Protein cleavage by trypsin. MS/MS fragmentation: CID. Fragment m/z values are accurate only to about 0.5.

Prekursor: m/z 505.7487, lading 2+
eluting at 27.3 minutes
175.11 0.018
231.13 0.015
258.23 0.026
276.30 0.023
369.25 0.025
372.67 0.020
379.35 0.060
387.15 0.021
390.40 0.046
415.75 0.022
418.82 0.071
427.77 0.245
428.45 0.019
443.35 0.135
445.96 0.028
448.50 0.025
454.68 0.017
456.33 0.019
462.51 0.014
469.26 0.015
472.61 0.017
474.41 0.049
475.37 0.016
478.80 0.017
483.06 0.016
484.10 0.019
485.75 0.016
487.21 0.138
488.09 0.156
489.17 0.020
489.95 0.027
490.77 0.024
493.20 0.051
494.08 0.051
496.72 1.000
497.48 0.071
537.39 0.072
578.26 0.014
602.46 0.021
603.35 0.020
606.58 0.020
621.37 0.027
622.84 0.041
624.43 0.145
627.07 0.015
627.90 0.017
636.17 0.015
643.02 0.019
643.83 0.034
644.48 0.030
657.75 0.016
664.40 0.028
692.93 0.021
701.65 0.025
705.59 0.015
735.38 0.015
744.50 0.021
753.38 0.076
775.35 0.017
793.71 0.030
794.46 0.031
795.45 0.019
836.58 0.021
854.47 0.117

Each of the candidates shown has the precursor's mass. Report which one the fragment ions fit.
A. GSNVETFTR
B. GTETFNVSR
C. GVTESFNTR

Answer: C

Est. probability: 99%
Ion assignments: 276.30 = y2; 369.25 = b4-H2O; 387.15 = b4; 390.40 = y3; 427.77 = y7 2+; 474.41 = b5; 475.37 = b5 iso1; 496.72 = precursor-H2O 2+; 537.39 = y4; 621.37 = b6; 624.43 = y5; 753.38 = y6; 854.47 = y7